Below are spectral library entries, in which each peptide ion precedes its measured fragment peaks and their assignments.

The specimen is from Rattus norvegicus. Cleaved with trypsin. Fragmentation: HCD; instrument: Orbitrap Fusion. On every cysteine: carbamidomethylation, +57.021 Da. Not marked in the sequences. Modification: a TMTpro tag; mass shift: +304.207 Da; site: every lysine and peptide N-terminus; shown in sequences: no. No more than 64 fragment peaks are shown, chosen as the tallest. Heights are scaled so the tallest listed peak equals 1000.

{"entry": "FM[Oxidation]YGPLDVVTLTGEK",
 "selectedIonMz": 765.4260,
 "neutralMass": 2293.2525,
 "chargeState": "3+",
 "mzs": [120.081, 136.076, 155.176, 156.481, 160.296, 183.149, 187.144, 201.124, 203.953, 211.144, 214.160, 224.412, 225.831, 230.171, 234.353, 256.332, 268.166, 277.149, 296.022, 300.163, 303.332, 305.215, 313.744, 326.172, 366.200, 367.696, 376.252, 381.458, 381.695, 383.193, 388.289, 405.937, 410.205, 451.320, 452.284, 458.732, 475.321, 481.063, 562.354, 571.475, 580.363, 599.321, 622.390, 623.392, 637.385, 698.383, 711.089, 731.103, 734.385, 738.434, 755.404, 759.170, 762.382, 798.970, 819.404, 821.399, 837.473, 1080.565, 1144.567],
 "intensities": [106, 386, 77, 64, 72, 136, 109, 97, 74, 90, 79, 75, 1000, 136, 78, 73, 96, 91, 76, 99, 167, 408, 70, 686, 79, 89, 122, 79, 83, 163, 88, 77, 528, 487, 376, 132, 115, 78, 93, 67, 312, 665, 99, 377, 568, 77, 71, 85, 101, 521, 291, 74, 506, 76, 948, 100, 81, 258, 268],
 "assignment": ["immonium F", "immonium Y", "", "", "", "internal PL-CO", "", "internal VT", "", "internal PL", "", "", "", "", "", "", "internal GPL", "", "", "", "", "cleaved tag", "", "internal PLD", "", "", "", "", "", "internal GPLD", "", "", "", "y1", "b1", "", "", "", "y2-H2O", "", "y2", "b2", "", "", "y3", "b3-CH4SO", "", "", "a3", "y4", "b4-CH4SO", "", "b3", "", "b4", "", "", "b7-CH4SO", "b7"]}
How sure: 99%